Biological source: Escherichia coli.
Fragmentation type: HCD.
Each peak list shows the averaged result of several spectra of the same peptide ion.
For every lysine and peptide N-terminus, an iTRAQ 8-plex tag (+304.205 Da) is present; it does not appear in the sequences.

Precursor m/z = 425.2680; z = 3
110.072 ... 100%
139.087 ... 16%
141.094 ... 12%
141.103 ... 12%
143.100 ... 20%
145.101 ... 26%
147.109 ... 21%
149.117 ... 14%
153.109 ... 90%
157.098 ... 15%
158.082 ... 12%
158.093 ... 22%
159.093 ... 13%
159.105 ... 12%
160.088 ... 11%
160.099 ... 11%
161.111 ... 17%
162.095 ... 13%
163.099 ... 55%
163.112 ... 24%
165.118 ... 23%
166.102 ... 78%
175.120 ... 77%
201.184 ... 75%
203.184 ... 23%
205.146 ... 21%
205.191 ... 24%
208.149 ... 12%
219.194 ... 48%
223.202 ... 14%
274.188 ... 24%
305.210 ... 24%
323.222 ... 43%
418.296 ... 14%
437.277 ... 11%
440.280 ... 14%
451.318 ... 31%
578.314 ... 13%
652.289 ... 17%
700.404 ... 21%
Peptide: LRPTEVVR (highly likely)
Modified residues: only the fixed ones
Molecular formula: C49[13C]7H100N17[15N]O15
Explained intensity: 16%
Bond coverage: 4 of 7
Protein: Probable protein kinase UbiB (ubiB, P0A6A0)
Protein positions: 187-194
Species: Escherichia coli
Order not shown by the fragments: P3-V6
Fragment annotation: 158.093 is y1-NH3; 175.120 is y1; 274.188 is y2; 305.210 is intact tag; 418.296 is b1; 700.404 is y6